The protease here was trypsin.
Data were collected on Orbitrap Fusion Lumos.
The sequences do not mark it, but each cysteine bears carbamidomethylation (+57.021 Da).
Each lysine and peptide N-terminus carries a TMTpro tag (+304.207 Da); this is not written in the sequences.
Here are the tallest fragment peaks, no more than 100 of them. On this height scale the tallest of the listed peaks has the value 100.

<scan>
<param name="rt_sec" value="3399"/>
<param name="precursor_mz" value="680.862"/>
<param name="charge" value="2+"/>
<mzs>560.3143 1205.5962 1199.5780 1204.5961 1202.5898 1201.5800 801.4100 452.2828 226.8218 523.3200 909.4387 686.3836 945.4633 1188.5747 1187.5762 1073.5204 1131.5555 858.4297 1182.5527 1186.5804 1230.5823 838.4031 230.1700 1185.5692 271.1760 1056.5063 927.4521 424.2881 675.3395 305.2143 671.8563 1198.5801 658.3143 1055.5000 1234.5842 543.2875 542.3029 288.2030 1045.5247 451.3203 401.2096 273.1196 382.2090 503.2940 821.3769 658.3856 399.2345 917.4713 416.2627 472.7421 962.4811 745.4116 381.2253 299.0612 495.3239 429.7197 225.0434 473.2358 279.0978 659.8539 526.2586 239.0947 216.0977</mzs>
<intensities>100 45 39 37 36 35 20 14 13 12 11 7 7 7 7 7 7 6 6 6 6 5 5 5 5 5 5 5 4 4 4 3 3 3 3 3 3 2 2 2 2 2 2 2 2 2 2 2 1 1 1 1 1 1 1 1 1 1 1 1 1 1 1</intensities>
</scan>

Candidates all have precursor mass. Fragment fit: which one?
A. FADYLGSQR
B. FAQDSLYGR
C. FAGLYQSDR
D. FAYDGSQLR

Chosen: D (FAYDGSQLR). Matched b and y ion counts: 6 for A, 4 for B, 4 for C and 14 for D.

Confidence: 99%
Identified fragments:
288.20,y2 +LR
416.26,y3 +Q
503.29,y4 +S
560.31,y5 +G
675.34,y6 +D
838.40,y7 +Y
909.44,y8 +A
452.28,b1 +F
523.32,b2 +A
686.38,b3 +Y
801.41,b4 +D
858.43,b5 +G
945.46,b6 +S
1073.52,b7 +Q
271.18,y2-NH3
399.23,y3-NH3
542.30,y5-H2O
543.29,y5-NH3
658.31,y6-NH3
821.38,y7-NH3
927.45,b6-H2O
424.29,a1
495.32,a2
658.39,a3
917.47,a6
1045.52,a7
671.86,p-H2O 2+
216.10,int. SQ
273.12,int. GSQ
279.10,int. YD
305.21,tag ion